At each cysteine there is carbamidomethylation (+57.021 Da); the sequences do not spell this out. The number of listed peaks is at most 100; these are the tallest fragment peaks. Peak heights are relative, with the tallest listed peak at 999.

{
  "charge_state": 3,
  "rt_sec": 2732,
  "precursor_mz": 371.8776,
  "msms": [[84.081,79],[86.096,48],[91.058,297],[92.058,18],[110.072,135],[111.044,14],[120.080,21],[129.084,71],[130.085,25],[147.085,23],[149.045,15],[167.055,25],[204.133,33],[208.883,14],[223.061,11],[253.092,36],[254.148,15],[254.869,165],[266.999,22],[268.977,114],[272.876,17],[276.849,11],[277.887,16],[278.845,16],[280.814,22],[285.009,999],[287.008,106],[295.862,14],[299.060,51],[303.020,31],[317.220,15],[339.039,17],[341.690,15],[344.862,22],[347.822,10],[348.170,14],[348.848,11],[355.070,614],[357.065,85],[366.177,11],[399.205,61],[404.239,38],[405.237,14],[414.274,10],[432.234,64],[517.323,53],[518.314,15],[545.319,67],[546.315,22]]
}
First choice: RAGFLHDIGK, probability 90%
Mass error: +1.7 ppm
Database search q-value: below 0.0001
Protein: Ribonuclease Y (rny, P67282)
Residues: 377-386
Species: Streptococcus pneumoniae
Measured neutral mass: 1112.611 Da
Annotated peaks: immonium K-NH3 at 84.081, immonium L/I at 86.096, immonium H at 110.072, immonium F at 120.080, y1-NH3 at 130.085, y2 at 204.133, y3 at 317.220, b6²⁺ at 341.690, b7²⁺ at 399.205, a4 at 404.239, b4 at 432.234, a5 at 517.323, b5 at 545.319

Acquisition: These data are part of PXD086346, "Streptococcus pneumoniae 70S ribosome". The sample comes from Streptococcus pneumoniae TIGR4. Sample conditions: strain: TIGR4; material: purified 70S ribosome; genotype: wild type; extract: in-gel trypsin digest, three gel slices. Digestion: trypsin. Spectra were acquired on Q Exactive HF.